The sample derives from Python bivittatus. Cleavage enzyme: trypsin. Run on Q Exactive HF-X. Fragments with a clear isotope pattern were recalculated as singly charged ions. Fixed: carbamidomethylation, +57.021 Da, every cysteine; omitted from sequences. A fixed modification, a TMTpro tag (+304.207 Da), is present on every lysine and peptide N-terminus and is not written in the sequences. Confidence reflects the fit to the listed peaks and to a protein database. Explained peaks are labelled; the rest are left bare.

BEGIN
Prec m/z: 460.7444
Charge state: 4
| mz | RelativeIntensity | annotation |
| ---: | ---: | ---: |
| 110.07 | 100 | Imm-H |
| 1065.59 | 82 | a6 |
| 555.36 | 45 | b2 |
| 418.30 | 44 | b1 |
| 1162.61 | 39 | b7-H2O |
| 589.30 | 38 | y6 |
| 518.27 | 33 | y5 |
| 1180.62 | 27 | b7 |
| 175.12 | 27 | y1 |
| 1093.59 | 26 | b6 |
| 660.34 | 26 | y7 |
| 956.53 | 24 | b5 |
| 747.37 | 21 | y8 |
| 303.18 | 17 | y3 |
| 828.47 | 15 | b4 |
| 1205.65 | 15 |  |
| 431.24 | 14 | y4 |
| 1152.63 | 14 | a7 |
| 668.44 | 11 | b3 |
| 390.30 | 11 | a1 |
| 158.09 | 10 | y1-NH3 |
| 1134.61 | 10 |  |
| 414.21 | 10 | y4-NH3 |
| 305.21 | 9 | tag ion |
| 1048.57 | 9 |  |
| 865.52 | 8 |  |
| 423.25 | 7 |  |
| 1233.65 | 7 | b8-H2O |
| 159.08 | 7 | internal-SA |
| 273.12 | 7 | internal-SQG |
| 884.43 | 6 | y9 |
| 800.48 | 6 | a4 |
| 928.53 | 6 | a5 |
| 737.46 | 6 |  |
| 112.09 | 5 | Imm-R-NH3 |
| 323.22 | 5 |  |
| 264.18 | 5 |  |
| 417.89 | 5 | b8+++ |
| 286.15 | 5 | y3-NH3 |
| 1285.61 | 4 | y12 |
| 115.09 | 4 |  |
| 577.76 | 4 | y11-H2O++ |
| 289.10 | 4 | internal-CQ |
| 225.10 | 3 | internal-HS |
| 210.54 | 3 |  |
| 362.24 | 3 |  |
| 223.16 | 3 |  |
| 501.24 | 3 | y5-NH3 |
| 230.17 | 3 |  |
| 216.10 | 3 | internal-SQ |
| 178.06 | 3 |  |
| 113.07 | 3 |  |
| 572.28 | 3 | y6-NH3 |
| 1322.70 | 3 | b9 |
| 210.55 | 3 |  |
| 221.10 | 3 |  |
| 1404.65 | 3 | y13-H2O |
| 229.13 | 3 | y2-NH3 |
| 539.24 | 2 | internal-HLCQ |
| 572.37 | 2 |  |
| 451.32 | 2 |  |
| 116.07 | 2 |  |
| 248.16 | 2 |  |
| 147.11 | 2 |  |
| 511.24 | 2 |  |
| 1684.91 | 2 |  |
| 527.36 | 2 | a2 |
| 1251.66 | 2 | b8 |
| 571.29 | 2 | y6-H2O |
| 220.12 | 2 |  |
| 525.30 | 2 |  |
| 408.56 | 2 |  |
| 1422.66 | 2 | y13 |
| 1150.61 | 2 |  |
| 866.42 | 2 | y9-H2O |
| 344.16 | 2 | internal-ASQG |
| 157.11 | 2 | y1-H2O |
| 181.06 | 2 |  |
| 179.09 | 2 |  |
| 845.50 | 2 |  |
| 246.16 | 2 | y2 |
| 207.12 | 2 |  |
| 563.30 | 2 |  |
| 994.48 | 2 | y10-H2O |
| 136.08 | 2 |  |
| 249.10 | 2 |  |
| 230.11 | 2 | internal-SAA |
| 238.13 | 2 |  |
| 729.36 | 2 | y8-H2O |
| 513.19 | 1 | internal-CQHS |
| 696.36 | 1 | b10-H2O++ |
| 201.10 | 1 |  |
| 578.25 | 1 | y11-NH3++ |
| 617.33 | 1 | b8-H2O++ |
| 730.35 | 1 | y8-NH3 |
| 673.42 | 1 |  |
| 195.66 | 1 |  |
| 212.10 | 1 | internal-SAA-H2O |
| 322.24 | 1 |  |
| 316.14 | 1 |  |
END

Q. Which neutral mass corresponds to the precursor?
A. M = (m/z − 1.00728) × 4 = 1838.948 Da.

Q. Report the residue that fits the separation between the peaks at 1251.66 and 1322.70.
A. Observed difference: 71.04. Matching residue: alanine (A). Residue mass: 71.04.

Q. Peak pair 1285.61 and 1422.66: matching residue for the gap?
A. The residue mass of histidine (H) is 137.06, which matches the gap of 137.05.

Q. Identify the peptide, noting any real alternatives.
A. IHLCQHSAASQGAR (0.99)

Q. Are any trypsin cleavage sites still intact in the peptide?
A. No missed sites.

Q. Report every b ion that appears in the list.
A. b1, b2, b3, b4, b5, b6, b7, b8 and b9.